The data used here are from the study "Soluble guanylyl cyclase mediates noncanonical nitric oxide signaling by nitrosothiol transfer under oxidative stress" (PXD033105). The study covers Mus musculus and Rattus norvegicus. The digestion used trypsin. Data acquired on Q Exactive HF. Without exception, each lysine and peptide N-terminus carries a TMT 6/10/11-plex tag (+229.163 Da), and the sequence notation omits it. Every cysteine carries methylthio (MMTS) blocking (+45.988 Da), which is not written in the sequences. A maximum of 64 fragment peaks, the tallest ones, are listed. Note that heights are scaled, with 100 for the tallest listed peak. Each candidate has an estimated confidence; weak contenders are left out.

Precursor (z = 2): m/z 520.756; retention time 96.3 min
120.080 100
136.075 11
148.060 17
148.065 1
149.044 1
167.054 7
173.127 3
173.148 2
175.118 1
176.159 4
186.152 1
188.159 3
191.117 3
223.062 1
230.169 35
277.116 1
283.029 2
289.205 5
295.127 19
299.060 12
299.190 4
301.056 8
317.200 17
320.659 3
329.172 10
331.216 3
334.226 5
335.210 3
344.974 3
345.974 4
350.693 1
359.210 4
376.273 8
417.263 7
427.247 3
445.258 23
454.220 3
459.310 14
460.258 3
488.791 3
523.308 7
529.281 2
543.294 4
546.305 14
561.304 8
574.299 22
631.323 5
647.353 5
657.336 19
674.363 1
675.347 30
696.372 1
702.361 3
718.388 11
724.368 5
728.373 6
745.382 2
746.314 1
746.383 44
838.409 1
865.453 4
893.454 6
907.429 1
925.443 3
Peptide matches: {"SQETAFE": 0.99}
Modifications: only the fixed ones
Formula: C42[13C]4H70N9[15N]O17
Calculated monoisotopic mass: 1039.5025 Da
Intensity explained: 69%
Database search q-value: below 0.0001
Precursor neutral mass: 1039.497 Da
Order taken from the database: none
Fragment annotation: 148.060 = y1, 295.127 = y2, 317.200 = b1, 445.258 = b2, 574.299 = b3, 675.347 = b4, 746.383 = b5, 893.454 = b6, 277.116 = y2-H2O, 427.247 = b2-H2O, 657.336 = b4-H2O, 728.373 = b5-H2O, 289.205 = a1, 417.263 = a2, 546.305 = a3, 647.353 = a4, 718.388 = a5, 865.453 = a6, 120.080 = imm F, 230.169 = whole tag